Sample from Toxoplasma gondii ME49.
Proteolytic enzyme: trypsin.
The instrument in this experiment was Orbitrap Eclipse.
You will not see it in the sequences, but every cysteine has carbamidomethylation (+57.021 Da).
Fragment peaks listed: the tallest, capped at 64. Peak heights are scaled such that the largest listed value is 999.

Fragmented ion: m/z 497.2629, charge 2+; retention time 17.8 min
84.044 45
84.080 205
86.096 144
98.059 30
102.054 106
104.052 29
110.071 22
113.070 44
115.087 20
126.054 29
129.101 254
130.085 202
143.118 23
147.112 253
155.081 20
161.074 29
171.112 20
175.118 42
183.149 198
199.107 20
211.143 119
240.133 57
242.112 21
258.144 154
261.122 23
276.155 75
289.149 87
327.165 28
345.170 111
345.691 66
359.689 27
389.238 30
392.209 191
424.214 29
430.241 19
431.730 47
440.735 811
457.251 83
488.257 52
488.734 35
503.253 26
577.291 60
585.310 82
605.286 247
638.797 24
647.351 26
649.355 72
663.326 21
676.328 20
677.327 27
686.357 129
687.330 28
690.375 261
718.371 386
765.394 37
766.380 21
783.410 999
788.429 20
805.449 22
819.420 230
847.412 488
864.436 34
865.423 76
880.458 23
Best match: GMRPYLEK
Probability correct: 0.99
Modified residues: none
Precursor mass error: -0.1 ppm
Source protein: Uncharacterized protein (TGME49_282180, A0A125YV77)
Residues: 78-85
What each peak is: 147.112 = y1; 276.155 = y2; 389.238 = y3; 649.355 = y5; 805.449 = y6; 345.170 = b3; 605.286 = b5; 718.371 = b6; 359.689 = b6^2; 847.412 = b7; 424.214 = b7^2; 129.101 = y1-H2O; 130.085 = y1-NH3; 258.144 = y2-H2O; 788.429 = y6-NH3; 161.074 = a2; 577.291 = a5; 690.375 = a6; 819.420 = a7; 488.257 = p-H2O^2; 503.253 = internal PYLE; 84.044 = immonium E-H2O; 84.080 = immonium K-NH3; 86.096 = immonium L/I; 102.054 = immonium E; 104.052 = immonium M
Probable co-eluting peptide: LPPTGAPAGGR (2+, m/z 497.28): 175.118 = y1; 211.143 = b2; 457.251 = y5; 585.310 = y7; 686.357 = y8; 783.410 = y9; 880.458 = y10